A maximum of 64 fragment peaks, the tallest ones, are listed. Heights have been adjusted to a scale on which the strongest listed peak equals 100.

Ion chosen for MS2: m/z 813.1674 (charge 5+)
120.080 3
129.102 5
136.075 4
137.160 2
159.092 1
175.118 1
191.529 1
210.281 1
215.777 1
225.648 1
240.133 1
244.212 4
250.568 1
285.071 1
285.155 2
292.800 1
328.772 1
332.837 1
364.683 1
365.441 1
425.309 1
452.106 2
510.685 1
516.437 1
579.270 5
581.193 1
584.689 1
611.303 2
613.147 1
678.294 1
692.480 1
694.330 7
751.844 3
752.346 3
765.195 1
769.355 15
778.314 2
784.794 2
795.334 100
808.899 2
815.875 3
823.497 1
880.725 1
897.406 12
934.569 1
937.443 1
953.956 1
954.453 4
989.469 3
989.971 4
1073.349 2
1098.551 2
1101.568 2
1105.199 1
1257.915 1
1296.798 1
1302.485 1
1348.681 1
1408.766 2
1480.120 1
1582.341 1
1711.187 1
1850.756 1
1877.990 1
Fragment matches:
175.118 y1 +R
579.270 y4 +FPC(cam)
694.330 y11^2+
751.844 y12^2+ +D
815.875 y13^2+ +Q
897.406 y14^2+ +Y
953.956 y15^2+ +I
989.469 y16^2+ +A
120.080 F immonium
136.075 Y immonium
159.092 W immonium
752.346 y12^2+ isotope
989.971 y16^2+ isotope
Candidate sequences:
* (ac)-M(ox)EMEKEFEQIDKSGSWAAIYQDIRHEASDFPC(cam)R 45%
* (ac)-MEM(ox)EKEFEQIDKSGSWAAIYQDIRHEASDFPC(cam)R 45%
Positional isomers that this scan does not fully resolve.
Protein match: Tyrosine-protein phosphatase non-receptor type 1 (PTPN1, P18031)
Location: 1-33

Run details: Derived from Homo sapiens. The protease here was trypsin. The technique used to fragment the peptides was HCD.